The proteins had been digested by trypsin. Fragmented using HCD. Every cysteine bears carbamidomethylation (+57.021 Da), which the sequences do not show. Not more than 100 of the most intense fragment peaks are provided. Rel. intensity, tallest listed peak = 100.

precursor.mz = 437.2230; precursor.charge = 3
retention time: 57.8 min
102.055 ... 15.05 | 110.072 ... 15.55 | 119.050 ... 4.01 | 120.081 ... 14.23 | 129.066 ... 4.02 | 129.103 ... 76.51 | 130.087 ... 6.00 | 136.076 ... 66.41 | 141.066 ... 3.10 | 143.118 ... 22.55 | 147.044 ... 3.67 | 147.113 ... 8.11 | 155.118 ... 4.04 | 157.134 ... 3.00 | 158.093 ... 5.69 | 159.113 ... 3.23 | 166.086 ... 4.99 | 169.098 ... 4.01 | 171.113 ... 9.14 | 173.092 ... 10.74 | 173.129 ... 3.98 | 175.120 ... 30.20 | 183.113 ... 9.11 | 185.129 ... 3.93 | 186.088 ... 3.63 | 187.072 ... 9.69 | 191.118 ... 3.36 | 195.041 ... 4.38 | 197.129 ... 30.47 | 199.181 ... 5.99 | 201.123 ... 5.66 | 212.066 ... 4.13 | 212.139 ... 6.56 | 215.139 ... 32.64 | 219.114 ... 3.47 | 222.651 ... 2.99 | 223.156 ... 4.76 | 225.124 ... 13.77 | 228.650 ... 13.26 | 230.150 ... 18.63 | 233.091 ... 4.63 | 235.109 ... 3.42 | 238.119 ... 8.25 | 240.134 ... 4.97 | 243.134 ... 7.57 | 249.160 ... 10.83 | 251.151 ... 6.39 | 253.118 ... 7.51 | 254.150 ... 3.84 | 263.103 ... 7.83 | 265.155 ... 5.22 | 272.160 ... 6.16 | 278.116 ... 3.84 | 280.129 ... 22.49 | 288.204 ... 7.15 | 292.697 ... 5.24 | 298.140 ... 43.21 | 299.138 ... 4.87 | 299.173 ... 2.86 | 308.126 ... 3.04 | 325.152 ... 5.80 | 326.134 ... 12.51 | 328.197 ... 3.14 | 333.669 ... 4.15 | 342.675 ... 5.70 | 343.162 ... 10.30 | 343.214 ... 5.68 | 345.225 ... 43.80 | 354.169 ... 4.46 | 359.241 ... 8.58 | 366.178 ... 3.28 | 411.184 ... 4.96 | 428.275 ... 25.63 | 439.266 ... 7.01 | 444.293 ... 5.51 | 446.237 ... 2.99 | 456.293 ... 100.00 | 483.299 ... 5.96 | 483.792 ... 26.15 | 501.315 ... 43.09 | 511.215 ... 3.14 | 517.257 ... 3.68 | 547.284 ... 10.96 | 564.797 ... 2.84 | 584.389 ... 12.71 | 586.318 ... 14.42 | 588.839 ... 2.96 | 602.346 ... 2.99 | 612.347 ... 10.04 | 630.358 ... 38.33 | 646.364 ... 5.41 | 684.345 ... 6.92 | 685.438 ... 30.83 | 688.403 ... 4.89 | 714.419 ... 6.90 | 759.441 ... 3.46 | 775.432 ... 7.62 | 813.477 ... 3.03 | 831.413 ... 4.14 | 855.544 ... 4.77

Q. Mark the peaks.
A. y(1) = 175.120; y(4) = 446.237; y(5) = 547.284; y(6) = 684.345; y(6)++ = 342.675; y(7) = 831.413; y(9)++ = 517.257; y(1)-NH3 = 158.093; y(6)-H2O++ = 333.669; y(10)-H2O++ = 564.797; a(2) = 249.160; Imm-H = 110.072; Imm-F = 120.081; Imm-Y = 136.076

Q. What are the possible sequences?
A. YLTTFHTVGDR
How sure: 99%
Could also be: -